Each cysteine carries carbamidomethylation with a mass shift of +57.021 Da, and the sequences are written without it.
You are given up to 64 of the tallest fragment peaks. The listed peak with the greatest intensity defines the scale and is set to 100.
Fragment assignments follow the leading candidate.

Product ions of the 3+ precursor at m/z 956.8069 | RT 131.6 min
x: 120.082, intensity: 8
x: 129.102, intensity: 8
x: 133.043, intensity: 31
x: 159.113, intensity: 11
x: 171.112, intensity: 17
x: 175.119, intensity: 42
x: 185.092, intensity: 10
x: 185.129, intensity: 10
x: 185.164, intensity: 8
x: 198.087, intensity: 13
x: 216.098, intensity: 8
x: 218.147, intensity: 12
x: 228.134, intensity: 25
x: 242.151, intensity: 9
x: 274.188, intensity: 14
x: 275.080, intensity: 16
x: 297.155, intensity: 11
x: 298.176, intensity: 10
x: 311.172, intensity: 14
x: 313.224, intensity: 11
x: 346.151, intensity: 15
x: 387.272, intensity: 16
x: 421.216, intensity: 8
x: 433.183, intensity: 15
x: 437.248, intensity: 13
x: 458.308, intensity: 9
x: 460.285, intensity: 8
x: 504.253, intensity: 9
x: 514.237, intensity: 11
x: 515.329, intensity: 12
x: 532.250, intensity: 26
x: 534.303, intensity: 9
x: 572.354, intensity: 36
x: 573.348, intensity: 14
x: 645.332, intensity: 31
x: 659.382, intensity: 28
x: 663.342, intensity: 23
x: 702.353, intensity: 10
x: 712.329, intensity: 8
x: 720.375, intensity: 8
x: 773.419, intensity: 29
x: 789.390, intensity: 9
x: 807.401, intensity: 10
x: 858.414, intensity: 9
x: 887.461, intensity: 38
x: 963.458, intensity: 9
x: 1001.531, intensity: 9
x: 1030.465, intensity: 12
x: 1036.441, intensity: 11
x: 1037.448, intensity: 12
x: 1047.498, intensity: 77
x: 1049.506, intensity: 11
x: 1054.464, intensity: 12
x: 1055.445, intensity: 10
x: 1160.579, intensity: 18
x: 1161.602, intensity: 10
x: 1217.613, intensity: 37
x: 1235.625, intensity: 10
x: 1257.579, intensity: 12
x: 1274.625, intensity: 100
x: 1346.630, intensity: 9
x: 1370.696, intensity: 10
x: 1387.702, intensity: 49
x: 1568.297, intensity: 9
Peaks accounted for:
175.119  y1 +R
274.188  y2 +V
387.272  y3 +L
458.308  y4 +A
515.329  y5 +G
572.354  y6 +G
659.382  y7 +S
773.419  y8 +N
887.461  y9 +N
1047.498  y10 +C
1160.579  y11 +I
1217.613  y12 +G
1274.625  y13 +G
1387.702  y14 +I
663.342  b6
720.375  b7 +G
807.401  b8 +S
1054.464  b10 +SC
1030.465  y10-NH3
1257.579  y13-NH3
1370.696  y14-NH3
346.151  b3-H2O
433.183  b4-H2O
532.250  b5-H2O
645.332  b6-H2O
702.353  b7-H2O
789.390  b8-H2O
1036.441  b10-H2O
171.112  internal IG
185.129  internal AL
198.087  internal GAS-H2O
216.098  internal GAS
228.134  internal IGG
242.151  internal IGA
275.080  internal CN
421.216  internal PHSV
437.248  internal HSVI
534.303  internal PHSVI
133.043  imm C(cam)
1037.448  b10-H2O isotope
Peptide call: EPHSVIGSSCIGASVIGGICNNSGGALVR
Match probability: 99%
Could also be: nothing close
Chemical formula: C118H198N38O41S2
Theoretical neutral mass: 2867.4018 Da
Intensity explained: 79%
Bond coverage: 18 of 28
Protein match: Quinone-dependent D-lactate dehydrogenase (dld, B4ETB6)
Protein positions: 137-165
Measured neutral mass: 2867.399 Da
Residues the ladder does not order: E1-I6, S9-C10, I11-V15

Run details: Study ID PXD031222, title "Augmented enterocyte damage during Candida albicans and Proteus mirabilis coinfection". Organisms in this study: Candida albicans and Proteus mirabilis HI4320. Sample details: strain: HI4320; medium: KBM cell culture medium; treatment: none (unconditioned medium); time: 5 h. Cleavage enzyme: trypsin. Analysis was carried out on Q Exactive HF.